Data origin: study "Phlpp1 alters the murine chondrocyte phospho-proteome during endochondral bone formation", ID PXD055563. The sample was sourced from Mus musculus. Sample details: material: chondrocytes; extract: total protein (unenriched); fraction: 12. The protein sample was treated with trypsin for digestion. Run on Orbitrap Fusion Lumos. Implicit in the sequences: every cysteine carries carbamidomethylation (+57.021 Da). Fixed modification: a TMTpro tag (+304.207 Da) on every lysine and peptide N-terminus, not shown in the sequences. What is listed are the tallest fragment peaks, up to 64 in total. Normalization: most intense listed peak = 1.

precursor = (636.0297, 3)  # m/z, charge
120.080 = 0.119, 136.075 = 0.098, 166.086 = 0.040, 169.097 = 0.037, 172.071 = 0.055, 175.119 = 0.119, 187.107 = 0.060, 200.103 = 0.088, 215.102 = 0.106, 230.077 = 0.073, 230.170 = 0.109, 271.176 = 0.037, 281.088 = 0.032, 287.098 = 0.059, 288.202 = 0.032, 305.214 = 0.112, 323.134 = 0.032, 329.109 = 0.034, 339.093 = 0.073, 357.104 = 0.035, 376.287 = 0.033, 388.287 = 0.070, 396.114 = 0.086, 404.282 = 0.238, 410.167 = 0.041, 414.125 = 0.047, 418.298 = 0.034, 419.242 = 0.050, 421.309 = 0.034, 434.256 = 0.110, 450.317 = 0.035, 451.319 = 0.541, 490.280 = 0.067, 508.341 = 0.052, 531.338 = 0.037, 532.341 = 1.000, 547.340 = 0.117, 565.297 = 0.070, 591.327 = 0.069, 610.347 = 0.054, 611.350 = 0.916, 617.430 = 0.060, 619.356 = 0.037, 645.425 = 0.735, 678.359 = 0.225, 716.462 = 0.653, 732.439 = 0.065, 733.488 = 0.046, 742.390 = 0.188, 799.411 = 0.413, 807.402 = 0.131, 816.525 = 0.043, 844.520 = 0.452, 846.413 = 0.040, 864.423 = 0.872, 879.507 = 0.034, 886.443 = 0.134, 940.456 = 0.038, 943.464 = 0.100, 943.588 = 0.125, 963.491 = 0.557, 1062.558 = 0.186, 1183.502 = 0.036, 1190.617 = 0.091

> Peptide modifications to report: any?
No, none to report.

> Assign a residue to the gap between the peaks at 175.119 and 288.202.
Peak-to-peak difference 113.083; matches leucine or isoleucine (L/I), residue mass 113.084.

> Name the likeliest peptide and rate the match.
VQIAQVVGESTAMLR
Match confidence: 99%
Runners-up: -

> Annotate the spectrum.
y(1) at 175.12; int AQ at 200.10; y(2)-NH3 at 271.18; y(2) at 288.20; tag ion at 305.21; a(1) at 376.29; b(1) at 404.28; y(3) at 419.24; y(4) at 490.28; b(2) at 532.34; y(5) at 591.33; a(3) at 617.43; b(3) at 645.43; y(6) at 678.36; b(4) at 716.46; y(7) at 807.40; a(5) at 816.53; b(5) at 844.52; y(8)-H2O at 846.41; y(8) at 864.42; b(6) at 943.59; y(9) at 963.49; y(10) at 1062.56; y(11) at 1190.62